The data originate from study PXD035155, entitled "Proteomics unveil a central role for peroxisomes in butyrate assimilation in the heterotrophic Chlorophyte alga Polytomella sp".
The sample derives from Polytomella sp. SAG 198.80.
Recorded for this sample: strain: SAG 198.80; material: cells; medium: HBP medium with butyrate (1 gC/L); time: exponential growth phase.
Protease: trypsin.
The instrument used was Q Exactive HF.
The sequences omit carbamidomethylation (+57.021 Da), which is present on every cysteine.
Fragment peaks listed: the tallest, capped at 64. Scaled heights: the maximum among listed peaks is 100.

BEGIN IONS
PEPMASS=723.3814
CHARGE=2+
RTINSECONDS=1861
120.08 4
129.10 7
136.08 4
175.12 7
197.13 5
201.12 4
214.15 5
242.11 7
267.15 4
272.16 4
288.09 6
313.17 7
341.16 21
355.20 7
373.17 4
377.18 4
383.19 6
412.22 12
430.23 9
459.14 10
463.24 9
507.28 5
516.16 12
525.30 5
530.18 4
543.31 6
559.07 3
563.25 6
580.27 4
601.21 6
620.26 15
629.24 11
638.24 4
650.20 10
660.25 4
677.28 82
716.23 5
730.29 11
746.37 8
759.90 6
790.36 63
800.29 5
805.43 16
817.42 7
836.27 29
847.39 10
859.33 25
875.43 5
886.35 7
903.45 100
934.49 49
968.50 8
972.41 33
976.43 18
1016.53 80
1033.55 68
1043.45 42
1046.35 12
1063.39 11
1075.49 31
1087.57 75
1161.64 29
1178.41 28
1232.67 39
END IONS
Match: SATVAIILGGGESDR, 0.99
Mods: none
Monoisotopic mass: 1444.7522 Da
Share of listed intensity explained: 42%
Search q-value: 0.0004
Source protein: glucose-1-phosphate adenylyltransferase (PPAR00522_LOCUS6179, A0A6U0V060)
Assigned peaks: 175.12 [y1], 201.12 [int. TV], 242.11 [b3-18], 272.16 [int. ATV], 377.18 [y3], 412.22 [b5-18], 430.23 [b5], 525.30 [b6-18], 543.31 [b6], 620.26 [y6], 660.25 [y7-17], 677.28 [y7], 790.36 [y8], 903.45 [y9], 1016.53 [y10], 1087.57 [y11]